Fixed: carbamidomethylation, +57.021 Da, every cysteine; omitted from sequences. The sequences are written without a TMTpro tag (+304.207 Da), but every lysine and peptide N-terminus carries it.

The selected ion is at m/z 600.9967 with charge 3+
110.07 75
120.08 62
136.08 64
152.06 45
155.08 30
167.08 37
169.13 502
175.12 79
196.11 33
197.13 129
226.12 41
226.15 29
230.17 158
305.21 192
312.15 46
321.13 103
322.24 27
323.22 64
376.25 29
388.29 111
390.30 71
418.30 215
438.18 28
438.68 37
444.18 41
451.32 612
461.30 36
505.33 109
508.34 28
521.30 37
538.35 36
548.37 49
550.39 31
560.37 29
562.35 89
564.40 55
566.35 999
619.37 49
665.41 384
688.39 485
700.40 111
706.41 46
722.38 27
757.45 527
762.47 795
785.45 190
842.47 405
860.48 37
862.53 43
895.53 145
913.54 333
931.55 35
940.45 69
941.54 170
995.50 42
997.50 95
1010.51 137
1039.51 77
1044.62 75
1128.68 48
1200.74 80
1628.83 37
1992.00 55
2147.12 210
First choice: LSGGS[Phospho]PGVPVDK [near certain]
Mods: phosphorylation on S5 | Explained intensity: 62% | Bonds covered: 9 of 11 | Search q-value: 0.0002 | Protein match: Monofunctional C1-tetrahydrofolate synthase, mitochondrial (Mthfd1l, Q3V3R1) | Species: Mus musculus | Observed mass: 1799.968 Da | Order not shown by the fragments: S5-G7
Explained peaks: 566.35 [y2+], 762.47 [y4+], 451.32 [y1+], 169.13 [internal VP-CO], 688.39 [b5-H3PO4+], 842.47 [b7-H3PO4+], 665.41 [y3+], 418.30 [b1+], 305.21 [intact tag], 785.45 [b6-H3PO4+], 941.54 [b8-H3PO4+], 197.13 [internal VP], 505.33 [b2+], 562.35 [b3+], 1039.51 [b8+], 390.30 [a1+], 940.45 [b7+], 619.37 [b4+], 312.15 [internal PVD], 155.08 [internal PG]

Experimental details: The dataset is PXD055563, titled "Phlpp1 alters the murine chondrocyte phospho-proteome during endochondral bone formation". Material from Mus musculus was analysed. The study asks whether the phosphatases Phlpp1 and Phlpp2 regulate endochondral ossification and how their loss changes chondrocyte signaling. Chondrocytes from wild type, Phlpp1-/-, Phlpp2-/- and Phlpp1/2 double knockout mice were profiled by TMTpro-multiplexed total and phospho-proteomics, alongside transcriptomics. Experimental condition: material: chondrocytes; extract: phosphopeptide enriched (Fe-NTA); fraction: 11. The proteins underwent trypsin digestion. Acquisition was done on Orbitrap Fusion Lumos.